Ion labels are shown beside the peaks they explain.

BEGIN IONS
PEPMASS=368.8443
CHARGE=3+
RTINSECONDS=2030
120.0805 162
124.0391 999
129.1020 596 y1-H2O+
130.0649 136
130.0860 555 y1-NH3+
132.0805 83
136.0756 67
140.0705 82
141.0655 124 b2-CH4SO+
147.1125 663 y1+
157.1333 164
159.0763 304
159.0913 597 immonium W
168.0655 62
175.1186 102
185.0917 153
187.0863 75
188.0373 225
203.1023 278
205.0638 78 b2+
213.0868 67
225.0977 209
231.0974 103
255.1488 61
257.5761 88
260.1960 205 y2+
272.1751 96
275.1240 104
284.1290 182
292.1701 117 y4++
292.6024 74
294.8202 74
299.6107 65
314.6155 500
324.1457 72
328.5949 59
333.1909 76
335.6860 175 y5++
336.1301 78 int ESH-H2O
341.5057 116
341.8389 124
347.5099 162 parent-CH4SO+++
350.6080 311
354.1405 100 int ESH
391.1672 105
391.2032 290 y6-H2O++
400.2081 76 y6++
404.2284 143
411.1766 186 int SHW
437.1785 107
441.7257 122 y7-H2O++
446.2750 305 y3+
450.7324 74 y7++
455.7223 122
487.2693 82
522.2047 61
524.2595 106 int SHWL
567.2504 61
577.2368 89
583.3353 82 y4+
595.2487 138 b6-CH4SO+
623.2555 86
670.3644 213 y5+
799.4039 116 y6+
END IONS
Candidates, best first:
* GM(ox)TESHWLK | fairly confident
Calculated monoisotopic mass: 1103.5070 Da
Matched intensity: 46%
Bond coverage: 7 of 8
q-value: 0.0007
From protein: Metallo-beta-lactamase domain-containing protein (AXG93_3960s1260, A0A176VJW4)
Neutral mass: 1103.511 Da
Order taken from the database: G1-M2

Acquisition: Sample: Marchantia polymorpha. The proteins had been digested by trypsin. The measurements used Orbitrap Exploris 480 as the mass spectrometer and HCD for fragmentation.